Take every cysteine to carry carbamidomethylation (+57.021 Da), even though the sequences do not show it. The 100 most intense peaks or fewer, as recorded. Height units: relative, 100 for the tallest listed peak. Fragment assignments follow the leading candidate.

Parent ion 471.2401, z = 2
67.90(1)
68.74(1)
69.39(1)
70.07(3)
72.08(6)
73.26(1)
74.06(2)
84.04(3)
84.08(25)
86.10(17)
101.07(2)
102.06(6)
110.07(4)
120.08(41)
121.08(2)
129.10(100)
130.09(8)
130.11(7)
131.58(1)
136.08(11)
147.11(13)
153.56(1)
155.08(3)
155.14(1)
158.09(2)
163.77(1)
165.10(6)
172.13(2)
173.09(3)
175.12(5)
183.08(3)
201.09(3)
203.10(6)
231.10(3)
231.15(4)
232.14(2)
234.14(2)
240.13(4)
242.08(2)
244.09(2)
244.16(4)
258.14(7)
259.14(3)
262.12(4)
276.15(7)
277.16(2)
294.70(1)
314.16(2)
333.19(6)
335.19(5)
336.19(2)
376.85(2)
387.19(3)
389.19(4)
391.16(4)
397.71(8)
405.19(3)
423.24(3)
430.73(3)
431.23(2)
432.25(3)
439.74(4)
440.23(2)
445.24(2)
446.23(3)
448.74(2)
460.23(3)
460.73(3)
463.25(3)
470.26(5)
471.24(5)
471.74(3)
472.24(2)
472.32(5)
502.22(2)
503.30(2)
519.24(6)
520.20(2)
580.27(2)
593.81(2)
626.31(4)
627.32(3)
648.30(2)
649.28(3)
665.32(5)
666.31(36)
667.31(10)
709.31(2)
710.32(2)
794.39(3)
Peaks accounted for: {"147.11": "y1", "276.15": "y2", "405.19": "y3", "519.24": "y4", "666.31": "y5", "794.39": "y6", "397.71": "y6(2+)", "423.24": "b3", "129.10": "y1-18", "130.09": "y1-17", "258.14": "y2-18", "387.19": "y3-18", "502.22": "y4-17", "648.30": "y5-18", "649.28": "y5-17", "389.19": "y6-17(2+)", "259.14": "b2-17", "471.24": "precursor(2+)", "391.16": "FNE internal", "520.20": "FNEE internal", "84.04": "immonium E-18", "84.08": "immonium K-17", "102.06": "immonium E", "120.08": "immonium F", "121.08": "immonium F 13C", "130.11": "y1-18 13C", "277.16": "y2 13C", "471.74": "precursor(2+) 13C", "667.31": "y5 13C"}
Candidates:
- FKFNEEK, probability 0.99
Mods: none; Formula: C44H64N10O13; Error: +0.2 ppm; Share of listed intensity explained: 62%; Bond coverage: 6 of 6; Taxon: Bacillus atrophaeus

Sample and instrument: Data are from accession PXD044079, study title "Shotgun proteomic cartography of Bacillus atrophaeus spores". Organism(s): Bacillus atrophaeus ATCC 9372. Sample details: strain: ATCC 9372; material: spores; extract: SDS-PAGE single band, trypsin digest. The peptides come from proteins digested with trypsin. What were the spectra measured on? Q Exactive HF.